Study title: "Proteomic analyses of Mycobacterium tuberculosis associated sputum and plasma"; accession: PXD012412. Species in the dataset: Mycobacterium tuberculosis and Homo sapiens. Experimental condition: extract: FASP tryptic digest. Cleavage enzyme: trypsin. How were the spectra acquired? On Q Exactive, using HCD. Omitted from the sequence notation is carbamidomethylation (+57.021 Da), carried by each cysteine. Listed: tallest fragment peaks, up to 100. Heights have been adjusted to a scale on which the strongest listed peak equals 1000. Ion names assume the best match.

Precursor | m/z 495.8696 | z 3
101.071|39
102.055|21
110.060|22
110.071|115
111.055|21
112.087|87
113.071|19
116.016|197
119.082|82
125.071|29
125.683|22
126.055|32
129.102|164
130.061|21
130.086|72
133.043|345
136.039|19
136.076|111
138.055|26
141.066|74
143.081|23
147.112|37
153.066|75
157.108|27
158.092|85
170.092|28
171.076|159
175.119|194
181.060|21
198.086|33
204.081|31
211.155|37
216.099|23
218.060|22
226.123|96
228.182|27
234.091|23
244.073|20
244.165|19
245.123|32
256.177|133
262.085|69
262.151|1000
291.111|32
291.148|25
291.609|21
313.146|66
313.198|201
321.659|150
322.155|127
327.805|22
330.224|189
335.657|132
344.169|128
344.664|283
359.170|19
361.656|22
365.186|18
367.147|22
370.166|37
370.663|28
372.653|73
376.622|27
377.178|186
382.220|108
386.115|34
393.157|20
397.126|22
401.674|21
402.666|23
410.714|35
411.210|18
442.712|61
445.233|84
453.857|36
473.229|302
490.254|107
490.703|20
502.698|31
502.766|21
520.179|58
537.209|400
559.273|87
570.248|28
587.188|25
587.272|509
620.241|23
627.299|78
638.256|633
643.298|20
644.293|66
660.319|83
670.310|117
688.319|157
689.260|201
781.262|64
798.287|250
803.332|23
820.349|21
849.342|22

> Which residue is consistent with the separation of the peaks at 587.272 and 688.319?
They sit 101.047 apart, and that matches threonine (T) (residue mass 101.048).

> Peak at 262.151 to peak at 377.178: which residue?
The observed gap, 115.027, agrees with the residue mass of aspartate (D), 115.027.

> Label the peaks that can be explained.
y2	262.151
y5	638.256
b5	587.272
y4	537.209
immonium C(cam)	133.043
b4	473.229
b6 2+	344.664
y6	798.287
b3	313.198
y1	175.119
y3	377.178
b6	688.319
b2	256.177
b6-H2O 2+	335.657
b6-H2O	670.310
immonium R-NH3	112.087
a5	559.273
y1-NH3	158.092
a4	445.233
internal-TC	262.085
y6-NH3	781.262
y4-NH3	520.179
internal-NT-H2O	198.086
y2-NH3	245.123
b5-NH3	570.248
y1-H2O	157.108
a2	228.182
internal-TC-CO	234.091
internal-NT	216.099
y5-H2O	620.241
internal-GC	218.060
internal-TC-H2O	244.073
y3-H2O	359.170

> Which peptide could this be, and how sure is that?
1. RVGCNTCTCDSR	99%

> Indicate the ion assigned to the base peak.
m/z 262.151 is labelled y2, which refers to the last 2 residues (SR), charge 1+.

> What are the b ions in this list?
b2, b3, b4, b5 and b6.

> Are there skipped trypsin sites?
Missed cleavage count: 1; located after R1.

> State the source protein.
Mucin-5AC (MUC5AC, P98088, Homo sapiens), residues 879 to 890.